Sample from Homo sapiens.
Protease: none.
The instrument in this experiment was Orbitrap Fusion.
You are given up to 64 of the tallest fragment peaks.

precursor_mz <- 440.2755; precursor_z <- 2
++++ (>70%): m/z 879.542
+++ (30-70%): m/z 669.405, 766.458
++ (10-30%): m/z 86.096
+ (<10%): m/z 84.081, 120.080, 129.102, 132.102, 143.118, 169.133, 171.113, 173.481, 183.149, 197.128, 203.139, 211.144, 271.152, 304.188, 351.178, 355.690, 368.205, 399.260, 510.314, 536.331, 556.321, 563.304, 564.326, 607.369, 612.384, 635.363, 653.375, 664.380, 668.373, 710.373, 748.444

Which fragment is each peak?
132.102 [y1+], 203.139 [y2+], 399.260 [y4+], 612.384 [y6+], 669.405 [y7+], 766.458 [y8+], 211.144 [b2+], 748.444 [b8+], 183.149 [a2+], 879.542 [p+], 143.118 [int VA-CO], 169.133 [int PV-CO], 171.113 [int VA], 197.128 [int PV], 271.152 [int GGR], 368.205 [int PGGR], 564.326 [int PGGRPV], 86.096 [imm L/I]

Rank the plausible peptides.
LPGGRPVAL - very high, 99%

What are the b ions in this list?
b2 and b8.

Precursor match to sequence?
The error is +3.0 ppm relative to the theoretical m/z of 440.2742.

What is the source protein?
Nuclear receptor subfamily 0 group B member 1 (NR0B1, P51843), residues 120 to 128.